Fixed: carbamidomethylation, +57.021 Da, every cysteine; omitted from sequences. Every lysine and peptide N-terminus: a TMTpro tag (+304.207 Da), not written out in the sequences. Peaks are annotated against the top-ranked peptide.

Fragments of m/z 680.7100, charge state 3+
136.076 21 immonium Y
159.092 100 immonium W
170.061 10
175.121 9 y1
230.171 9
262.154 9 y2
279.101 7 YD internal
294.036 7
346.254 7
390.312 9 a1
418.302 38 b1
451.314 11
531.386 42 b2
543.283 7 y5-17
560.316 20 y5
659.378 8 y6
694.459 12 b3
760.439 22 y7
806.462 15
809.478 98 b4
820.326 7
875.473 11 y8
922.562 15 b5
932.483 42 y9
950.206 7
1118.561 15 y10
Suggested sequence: LLYDIWGDTVNIASR (confidence 99%)
Mods: only the fixed ones
Elemental formula: C87[13C]7H147N21[15N]2O27
Mass error: +3.4 ppm
Bonds covered: 12 of 14
Source protein: Adenylate cyclase type 9 (Adcy9, P51830)
Protein's organism: Mus musculus
Neutral mass: 2039.108 Da

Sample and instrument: The biological material was derived from Mus musculus. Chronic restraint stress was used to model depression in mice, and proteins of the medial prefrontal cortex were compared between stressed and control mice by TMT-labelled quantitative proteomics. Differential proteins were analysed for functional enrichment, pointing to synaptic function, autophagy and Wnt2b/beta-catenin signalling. Experimental condition: material: medial prefrontal cortex. For digestion, trypsin was used. MS/MS acquired on Orbitrap Fusion Lumos.